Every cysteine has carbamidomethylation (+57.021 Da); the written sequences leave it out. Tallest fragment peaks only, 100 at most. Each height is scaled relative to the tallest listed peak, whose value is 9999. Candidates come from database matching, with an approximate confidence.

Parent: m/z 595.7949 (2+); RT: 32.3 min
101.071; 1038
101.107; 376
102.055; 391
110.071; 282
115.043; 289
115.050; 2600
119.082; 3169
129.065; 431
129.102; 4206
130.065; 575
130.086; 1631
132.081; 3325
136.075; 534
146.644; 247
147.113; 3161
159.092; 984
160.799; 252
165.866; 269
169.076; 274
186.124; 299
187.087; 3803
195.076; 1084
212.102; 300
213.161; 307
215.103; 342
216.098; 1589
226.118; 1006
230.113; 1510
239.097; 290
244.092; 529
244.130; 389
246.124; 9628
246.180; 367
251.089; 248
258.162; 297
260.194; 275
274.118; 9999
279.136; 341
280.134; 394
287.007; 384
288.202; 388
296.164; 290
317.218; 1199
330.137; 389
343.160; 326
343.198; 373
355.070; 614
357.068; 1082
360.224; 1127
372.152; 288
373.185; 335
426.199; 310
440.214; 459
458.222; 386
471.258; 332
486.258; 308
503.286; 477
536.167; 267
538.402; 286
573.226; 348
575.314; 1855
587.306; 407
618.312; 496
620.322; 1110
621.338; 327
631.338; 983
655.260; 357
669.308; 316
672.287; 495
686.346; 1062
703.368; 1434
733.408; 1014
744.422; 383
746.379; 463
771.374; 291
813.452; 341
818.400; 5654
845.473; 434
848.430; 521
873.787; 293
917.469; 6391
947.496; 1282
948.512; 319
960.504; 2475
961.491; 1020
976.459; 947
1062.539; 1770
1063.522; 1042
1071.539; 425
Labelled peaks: 147.113 y1 | 246.180 y2 | 360.224 y3 | 575.314 y5 | 703.368 y6 | 818.400 y7 | 917.469 y8 | 274.118 b2 | 373.185 b3 | 129.102 y1-H2O | 130.086 y1-NH3 | 343.198 y3-NH3 | 471.258 y4-NH3 | 686.346 y6-NH3 | 246.124 a2 | 215.103 VD internal | 216.098 QS internal | 244.092 DQ internal | 343.160 VDQ internal | 101.071 imm(Q) | 101.107 imm(K) | 159.092 imm(W)
ID: SWVDQSQNVK (0.99)
Elemental formula: C51H79N15O18
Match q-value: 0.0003
Precursor neutral mass: 1189.575 Da

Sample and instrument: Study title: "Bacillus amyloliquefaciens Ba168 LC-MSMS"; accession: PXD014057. Sample species: Bacillus amyloliquefaciens. Culture supernatant proteins precipitated with ammonium sulfate, FASP digestion with trypsin, C18 desalting; nanoLC-MS/MS on C18 (60 min gradient) with Q Exactive, positive mode, data-dependent top10 HCD. Recorded for this sample: strain: Ba168 (CGMCC 6462); material: culture supernatant proteins; medium: inorganic nitrogen medium (glucose, ammonium sulfate); time: 72 h; extract: ammonium sulfate precipitate, tryptic digest. Proteolysis: trypsin. Instrument: Q Exactive.